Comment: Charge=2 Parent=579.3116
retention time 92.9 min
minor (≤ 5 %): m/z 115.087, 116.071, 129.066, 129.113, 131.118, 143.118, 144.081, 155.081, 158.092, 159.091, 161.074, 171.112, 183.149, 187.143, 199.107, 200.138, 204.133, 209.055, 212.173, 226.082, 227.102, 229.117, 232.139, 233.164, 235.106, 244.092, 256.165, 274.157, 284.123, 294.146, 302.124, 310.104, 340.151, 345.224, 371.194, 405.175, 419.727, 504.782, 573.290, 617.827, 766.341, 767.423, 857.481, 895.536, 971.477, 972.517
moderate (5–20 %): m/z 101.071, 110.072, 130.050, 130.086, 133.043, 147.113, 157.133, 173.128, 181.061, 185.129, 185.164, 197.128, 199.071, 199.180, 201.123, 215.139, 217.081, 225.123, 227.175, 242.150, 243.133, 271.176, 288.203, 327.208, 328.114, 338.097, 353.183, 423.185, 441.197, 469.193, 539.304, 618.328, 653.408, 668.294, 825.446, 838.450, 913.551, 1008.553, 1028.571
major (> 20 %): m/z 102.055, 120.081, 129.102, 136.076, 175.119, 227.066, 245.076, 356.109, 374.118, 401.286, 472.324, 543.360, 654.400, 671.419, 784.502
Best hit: EDELQAALLR
Posterior probability: 99%
Backbone bonds with an ion: 9 of 9 | Protein: Myosin-14 (Myh14, Q6URW6) | Protein's organism: Mus musculus | Precursor neutral mass: 1156.609 Da
Ion assignments: 101.071 (imm. Q) | 102.055 (a1) | 129.113 (imm. R) | 157.133 (int. AL-CO) | 158.092 (y1-NH3) | 175.119 (y1) | 185.129 (int. AL) | 199.180 (int. LL-CO) | 215.139 (int. EL-CO) | 217.081 (a2) | 225.123 (int. EL-H2O) | 227.066 (b2-H2O) | 227.175 (int. LL) | 242.150 (int. LQ) | 243.133 (int. EL) | 245.076 (b2) | 256.165 (int. AAL) | 271.176 (y2-NH3) | 288.203 (y2) | 353.183 (int. ELQ-H2O) | 356.109 (b3-H2O) | 371.194 (int. ELQ) | 374.118 (b3) | 401.286 (y3) | 469.193 (b4-H2O) | 472.324 (y4) | 543.360 (y5) | 668.294 (b6-H2O) | 671.419 (y6) | 784.502 (y7) | 895.536 (y8-H2O) | 913.551 (y8) | 1028.571 (y9)

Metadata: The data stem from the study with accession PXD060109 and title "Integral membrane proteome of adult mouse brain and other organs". Sample from Mus musculus. Experimental condition: genotype: wild type; material: lung; extract: integral membrane fraction (carbonate-extracted); time: adult. Proteins were cut into peptides with trypsin.